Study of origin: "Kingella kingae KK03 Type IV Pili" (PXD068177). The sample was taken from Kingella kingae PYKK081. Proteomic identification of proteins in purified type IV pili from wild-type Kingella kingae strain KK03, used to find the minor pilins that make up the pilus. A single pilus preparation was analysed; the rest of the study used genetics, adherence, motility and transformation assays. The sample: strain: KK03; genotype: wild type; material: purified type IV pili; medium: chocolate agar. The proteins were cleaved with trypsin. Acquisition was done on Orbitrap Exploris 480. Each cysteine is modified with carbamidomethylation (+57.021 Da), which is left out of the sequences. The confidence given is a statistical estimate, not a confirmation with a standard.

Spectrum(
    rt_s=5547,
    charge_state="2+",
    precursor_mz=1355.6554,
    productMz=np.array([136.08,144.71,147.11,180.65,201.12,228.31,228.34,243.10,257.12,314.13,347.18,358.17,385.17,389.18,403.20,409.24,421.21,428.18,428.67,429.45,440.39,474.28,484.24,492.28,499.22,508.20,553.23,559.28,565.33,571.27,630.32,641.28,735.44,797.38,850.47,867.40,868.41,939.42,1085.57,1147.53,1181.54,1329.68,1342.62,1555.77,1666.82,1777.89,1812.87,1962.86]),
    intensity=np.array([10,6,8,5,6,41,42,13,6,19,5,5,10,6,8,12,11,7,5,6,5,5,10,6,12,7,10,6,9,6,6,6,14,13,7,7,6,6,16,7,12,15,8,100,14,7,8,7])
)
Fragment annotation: 136.08: immonium Y | 147.11: y1+ | 201.12: b2+ | 403.20: b4-H2O+ | 409.24: y3+ | 421.21: b4+ | 508.20: int(SYEQ) | 559.28: b6-H2O+ | 565.33: y5+ | 630.32: b7-H2O+ | 735.44: y7+ | 850.47: y8+ | 1329.68: y13+ | 1555.77: y15+ | 1666.82: y16-NH3+ | 1812.87: y17+
Top candidate: SIYGVGASYEQPEGGFFADVAGVYVK
ID confidence: probable
Modifications: none | Formula: C126H180N28O39 | Backbone bonds with an ion: 10 of 25 | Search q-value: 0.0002 | Order not shown by the fragments: S1-I2, Y3-G4, V5-Y9, E10-Q11, P12-E13, G14-A18, V20-A21, G22-V23, Y24-V25